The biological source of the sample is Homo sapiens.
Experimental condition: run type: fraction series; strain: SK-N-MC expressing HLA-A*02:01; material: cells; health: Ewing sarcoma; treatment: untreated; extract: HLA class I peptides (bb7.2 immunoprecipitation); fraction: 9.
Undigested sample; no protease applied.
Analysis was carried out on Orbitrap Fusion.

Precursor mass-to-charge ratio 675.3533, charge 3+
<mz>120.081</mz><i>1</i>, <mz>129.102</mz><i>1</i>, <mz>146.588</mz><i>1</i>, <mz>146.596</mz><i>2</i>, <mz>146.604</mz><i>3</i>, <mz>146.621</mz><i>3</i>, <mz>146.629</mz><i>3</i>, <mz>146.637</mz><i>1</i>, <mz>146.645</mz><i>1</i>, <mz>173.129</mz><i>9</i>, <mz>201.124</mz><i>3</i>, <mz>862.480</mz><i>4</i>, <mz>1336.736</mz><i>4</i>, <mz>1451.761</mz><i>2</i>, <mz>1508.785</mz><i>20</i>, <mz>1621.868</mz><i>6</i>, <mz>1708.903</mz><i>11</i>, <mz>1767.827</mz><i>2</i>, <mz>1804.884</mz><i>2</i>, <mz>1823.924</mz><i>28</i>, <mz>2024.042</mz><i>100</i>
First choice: SLDSLGDVFLDSGRKTRSA
Assignment confidence: very likely
Alternatives: -
Mods: none; Formula: C85H142N26O31; Explained intensity: 90%; Taxon: Homo sapiens; Observed mass: 2023.038 Da; Residues the ladder does not order: S1-L2, V8-D11, S12-A19
Peak annotations:
120.081  immonium F
173.129  a2
201.124  b2
862.480  y8
1336.736  y12
1451.761  y13
1508.785  y14
1621.868  y15
1708.903  y16
1823.924  y17
2024.042  precursor